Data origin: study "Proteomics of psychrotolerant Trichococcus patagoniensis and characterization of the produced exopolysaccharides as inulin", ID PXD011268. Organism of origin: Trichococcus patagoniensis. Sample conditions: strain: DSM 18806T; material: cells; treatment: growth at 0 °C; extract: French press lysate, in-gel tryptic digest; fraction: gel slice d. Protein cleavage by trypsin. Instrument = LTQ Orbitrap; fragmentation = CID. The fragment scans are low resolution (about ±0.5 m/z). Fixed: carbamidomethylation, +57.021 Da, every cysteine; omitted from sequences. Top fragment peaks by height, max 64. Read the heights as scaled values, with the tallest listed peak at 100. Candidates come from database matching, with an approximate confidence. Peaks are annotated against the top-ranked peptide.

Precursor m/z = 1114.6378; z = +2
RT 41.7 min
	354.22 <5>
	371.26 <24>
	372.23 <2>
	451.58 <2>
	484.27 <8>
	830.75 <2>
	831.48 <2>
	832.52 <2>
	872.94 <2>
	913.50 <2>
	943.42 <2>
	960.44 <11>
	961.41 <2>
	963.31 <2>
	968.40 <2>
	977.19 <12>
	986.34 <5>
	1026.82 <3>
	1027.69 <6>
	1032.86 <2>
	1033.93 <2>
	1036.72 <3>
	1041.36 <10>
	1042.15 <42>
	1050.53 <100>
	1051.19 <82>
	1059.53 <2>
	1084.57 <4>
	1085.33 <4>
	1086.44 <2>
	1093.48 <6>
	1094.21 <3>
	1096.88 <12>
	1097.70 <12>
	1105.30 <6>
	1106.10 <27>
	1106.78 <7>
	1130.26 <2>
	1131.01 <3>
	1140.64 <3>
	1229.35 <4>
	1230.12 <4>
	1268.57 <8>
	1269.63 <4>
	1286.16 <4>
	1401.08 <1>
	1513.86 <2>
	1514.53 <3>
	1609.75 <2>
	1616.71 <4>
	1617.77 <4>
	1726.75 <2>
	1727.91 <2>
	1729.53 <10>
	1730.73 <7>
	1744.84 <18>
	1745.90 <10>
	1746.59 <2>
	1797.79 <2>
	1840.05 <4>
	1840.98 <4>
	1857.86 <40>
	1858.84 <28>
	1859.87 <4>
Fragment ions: 354.22 b3-NH3 | 371.26 b3 | 372.23 b3 M+1 | 484.27 b4 | 831.48 b7 | 943.42 b8-NH3 | 960.44 b8 | 961.41 b8 M+1 | 977.19 b18++ | 1027.69 y19-H2O++ | 1036.72 y19++ | 1041.36 b9-H2O | 1059.53 b9 | 1268.57 y12 or b12-H2O | 1513.86 b14 | 1609.75 b15-NH3 | 1727.91 y16-NH3 | 1744.84 y16 | 1745.90 y16 M+1 | 1840.05 y17-H2O | 1857.86 y17 | 1858.84 y17 M+1
Peptide candidates: {"RVDIPSYEVAVGQVIGLREK": "firm, 99%"}
Modified residues: none; Share of listed intensity explained: 34%; From protein: Small ribosomal subunit protein uS4 (rpsD, A0A2T5IR70); Position in protein: 126-145; Measured neutral mass: 2227.261 Da; Residues whose order the peaks leave open: V2-D3, P5-Y7, A10-V14, I15-R18, E19-K20